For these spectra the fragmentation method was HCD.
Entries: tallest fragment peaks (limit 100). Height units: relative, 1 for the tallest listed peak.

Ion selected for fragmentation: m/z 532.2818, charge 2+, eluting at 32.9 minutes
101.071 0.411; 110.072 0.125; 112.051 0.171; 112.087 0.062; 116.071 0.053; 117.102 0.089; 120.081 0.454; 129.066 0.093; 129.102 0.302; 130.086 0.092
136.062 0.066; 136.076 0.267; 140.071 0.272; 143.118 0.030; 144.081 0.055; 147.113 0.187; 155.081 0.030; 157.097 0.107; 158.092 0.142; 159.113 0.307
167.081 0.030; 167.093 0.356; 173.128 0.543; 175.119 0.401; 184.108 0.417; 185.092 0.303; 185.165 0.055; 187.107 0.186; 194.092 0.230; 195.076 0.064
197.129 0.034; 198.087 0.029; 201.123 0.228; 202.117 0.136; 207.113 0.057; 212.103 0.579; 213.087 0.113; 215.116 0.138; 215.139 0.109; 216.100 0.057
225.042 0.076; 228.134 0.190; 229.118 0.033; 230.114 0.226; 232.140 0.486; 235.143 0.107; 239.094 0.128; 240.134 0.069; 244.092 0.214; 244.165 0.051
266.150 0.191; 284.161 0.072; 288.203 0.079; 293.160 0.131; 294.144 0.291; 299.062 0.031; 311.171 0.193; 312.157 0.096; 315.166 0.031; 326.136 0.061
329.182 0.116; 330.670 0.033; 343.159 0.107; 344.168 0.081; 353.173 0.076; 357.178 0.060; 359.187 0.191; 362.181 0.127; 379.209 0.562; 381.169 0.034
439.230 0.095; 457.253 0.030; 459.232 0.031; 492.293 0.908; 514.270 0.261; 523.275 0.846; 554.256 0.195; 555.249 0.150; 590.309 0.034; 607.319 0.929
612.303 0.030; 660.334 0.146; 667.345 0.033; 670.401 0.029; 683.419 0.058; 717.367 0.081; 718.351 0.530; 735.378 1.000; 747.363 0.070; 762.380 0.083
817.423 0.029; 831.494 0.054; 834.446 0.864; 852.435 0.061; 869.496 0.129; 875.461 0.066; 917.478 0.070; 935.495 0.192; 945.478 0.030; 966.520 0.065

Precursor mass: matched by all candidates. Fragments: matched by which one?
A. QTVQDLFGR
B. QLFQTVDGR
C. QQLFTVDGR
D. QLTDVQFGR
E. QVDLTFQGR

The answer is A, QTVQDLFGR. Matches (b and y ions) = 10 for A, 3 for B, 3 for C, 4 for D and 5 for E.

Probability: 99%
Annotation:
101.071: a1
112.087: immonium R-NH3
120.081: immonium F
158.092: y1-NH3
173.128: int TV-CO
175.119: y1
201.123: int TV
202.117: a2
212.103: b2-H2O
213.087: b2-NH3
215.116: y2-NH3
216.100: int QD-CO
228.134: int VQ
229.118: int DL
230.114: b2
232.140: y2
244.092: int QD
311.171: b3-H2O
312.157: b3-NH3
329.182: b3
343.159: int VQD
357.178: int QDL
359.187: y6-H2O++
362.181: y3-NH3
379.209: y3
439.230: b4-H2O
492.293: y4
523.275: prec-H2O++
554.256: b5-H2O
607.319: y5
667.345: b6-H2O
717.367: y6-H2O
718.351: y6-NH3
735.378: y6
817.423: y7-NH3
834.446: y7
917.478: y8-H2O
935.495: y8